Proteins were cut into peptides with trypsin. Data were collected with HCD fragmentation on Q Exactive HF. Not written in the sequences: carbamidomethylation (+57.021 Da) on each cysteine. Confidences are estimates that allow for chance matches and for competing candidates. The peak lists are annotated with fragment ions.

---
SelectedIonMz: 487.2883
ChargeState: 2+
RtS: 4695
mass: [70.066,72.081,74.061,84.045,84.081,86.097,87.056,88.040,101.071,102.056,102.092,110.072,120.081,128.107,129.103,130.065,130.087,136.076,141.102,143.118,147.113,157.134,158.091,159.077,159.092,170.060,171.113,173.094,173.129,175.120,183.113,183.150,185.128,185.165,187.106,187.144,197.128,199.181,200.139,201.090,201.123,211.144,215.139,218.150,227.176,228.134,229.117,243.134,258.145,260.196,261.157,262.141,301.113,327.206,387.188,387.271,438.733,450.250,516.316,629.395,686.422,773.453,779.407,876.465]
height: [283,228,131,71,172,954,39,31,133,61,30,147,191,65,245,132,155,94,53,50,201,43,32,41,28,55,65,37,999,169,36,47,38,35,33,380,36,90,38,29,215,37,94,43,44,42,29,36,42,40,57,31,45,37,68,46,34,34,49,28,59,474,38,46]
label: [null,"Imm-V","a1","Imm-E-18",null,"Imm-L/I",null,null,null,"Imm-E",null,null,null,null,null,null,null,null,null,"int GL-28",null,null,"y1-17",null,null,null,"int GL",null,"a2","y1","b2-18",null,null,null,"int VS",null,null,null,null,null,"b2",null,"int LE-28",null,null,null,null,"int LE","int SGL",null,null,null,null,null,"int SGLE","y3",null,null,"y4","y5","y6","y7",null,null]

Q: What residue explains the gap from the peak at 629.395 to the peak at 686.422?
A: They sit 57.027 apart, and that matches glycine (G) (residue mass 57.021).

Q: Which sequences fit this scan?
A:
1. TVSGLEIVR, probability 0.99

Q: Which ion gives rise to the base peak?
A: At m/z 173.129 the ion is a2, which denotes the first 2 residues (TV), charge 1+, minus CO.